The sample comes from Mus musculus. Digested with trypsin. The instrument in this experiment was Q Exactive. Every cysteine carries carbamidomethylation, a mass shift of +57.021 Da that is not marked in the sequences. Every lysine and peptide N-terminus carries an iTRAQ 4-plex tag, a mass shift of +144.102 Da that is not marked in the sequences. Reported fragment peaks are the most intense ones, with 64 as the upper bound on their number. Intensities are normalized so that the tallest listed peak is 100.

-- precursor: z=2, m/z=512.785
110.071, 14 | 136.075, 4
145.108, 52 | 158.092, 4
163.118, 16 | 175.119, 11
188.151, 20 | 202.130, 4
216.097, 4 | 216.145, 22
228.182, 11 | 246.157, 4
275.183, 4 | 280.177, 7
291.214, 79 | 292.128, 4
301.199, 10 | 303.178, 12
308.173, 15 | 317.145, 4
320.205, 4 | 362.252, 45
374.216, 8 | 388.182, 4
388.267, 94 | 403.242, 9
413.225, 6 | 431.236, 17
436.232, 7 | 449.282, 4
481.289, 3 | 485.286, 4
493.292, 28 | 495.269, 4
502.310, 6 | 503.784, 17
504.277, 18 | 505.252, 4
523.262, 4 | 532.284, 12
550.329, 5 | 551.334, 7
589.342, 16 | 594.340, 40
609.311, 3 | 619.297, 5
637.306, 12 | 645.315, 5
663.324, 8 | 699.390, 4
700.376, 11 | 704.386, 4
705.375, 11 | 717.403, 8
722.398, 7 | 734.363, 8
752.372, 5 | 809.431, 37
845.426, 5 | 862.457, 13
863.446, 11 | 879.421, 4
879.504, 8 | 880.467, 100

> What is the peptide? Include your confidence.
ASQTMAK, probability 90%

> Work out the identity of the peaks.
291.214  y1
145.108  whole tag
362.252  y2
594.340  y4
809.431  y6
493.292  y3
216.145  b1
188.151  a1
504.277  precursor-NH3^2
431.236  b3
503.784  precursor-H2O^2
303.178  b2
532.284  b4
705.375  y5-NH3
403.242  a3
663.324  b5
734.363  b6
722.398  y5
413.225  b3-H2O
645.315  b5-H2O
704.386  y5-H2O
317.145  int. SQT
216.097  int. SQ
275.183  a2

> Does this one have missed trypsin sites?
No, none.

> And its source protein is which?
NADH-ubiquinone oxidoreductase 75 kDa subunit, mitochondrial (Ndufs1, Q91VD9), residues 703 to 709.